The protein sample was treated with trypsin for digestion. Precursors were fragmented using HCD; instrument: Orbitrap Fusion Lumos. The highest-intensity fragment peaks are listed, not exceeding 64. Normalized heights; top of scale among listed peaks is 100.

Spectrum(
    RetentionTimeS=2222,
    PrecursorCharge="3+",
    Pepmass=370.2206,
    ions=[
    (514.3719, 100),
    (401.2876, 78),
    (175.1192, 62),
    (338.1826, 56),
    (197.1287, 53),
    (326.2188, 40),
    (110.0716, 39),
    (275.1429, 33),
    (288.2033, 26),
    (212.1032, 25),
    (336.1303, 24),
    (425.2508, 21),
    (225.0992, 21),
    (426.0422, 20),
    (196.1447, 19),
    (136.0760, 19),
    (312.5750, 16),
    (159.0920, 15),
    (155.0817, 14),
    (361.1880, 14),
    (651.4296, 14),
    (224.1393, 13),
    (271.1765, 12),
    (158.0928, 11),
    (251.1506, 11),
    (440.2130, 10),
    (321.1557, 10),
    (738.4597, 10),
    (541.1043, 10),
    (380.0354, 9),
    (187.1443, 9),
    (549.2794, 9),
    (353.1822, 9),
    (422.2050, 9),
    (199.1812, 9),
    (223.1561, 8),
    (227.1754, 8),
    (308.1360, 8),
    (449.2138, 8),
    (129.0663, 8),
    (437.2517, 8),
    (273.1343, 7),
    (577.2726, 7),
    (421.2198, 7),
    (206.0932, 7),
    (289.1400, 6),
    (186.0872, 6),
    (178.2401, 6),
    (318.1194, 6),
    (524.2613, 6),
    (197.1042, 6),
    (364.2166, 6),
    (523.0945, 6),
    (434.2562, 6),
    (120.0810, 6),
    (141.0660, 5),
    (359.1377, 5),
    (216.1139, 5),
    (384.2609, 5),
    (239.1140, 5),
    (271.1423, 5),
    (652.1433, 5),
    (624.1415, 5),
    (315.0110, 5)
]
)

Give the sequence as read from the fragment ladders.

A precursor at m/z 370.2206 with charge 3+ means a neutral mass of 1107.640 Da.

The y series is read from the C-terminus and starts from water plus a proton (19.018):
y1 175.1192: +156.1014 = R
y2 288.2033: +113.0841 = L/I
y3 401.2876: +113.0843 = L/I
y4 514.3719: +113.0843 = L/I
y5 651.4296: +137.0577 = H
y6 738.4597: +87.0301 = S
What is left from the last y ion to MH+: 370.19 = an open gap

Result: [370.19 Da]SHLLLR, incomplete where a mass is shown. Read L as L or I.

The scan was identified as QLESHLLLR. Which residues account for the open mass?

370.19 = QLE (calculated 370.185)
Calculated mass 1107.640 Da; observed 1107.640 Da.

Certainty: very high, 99%
Ions assigned: Imm-H (110.0716) | y1-NH3+ (158.0928) | y1+ (175.1192) | SH-CO internal (197.1042) | LL-CO internal (199.1812) | HL-CO internal (223.1561) | b2-H2O+ (224.1393) | SH internal (225.0992) | LL internal (227.1754) | HL internal (251.1506) | y2-NH3+ (271.1765) | y2+ (288.2033) | b5-H2O++ (289.1400) | y5++ (326.2188) | SHL internal (338.1826) | b3-H2O+ (353.1822) | parent-H2O+++ (364.2166) | y3-NH3+ (384.2609) | y3+ (401.2876) | y7-H2O++ (425.2508) | y7++ (434.2562) | b4-H2O+ (440.2130) | y4+ (514.3719) | b5-H2O+ (577.2726) | y5+ (651.4296) | y6+ (738.4597)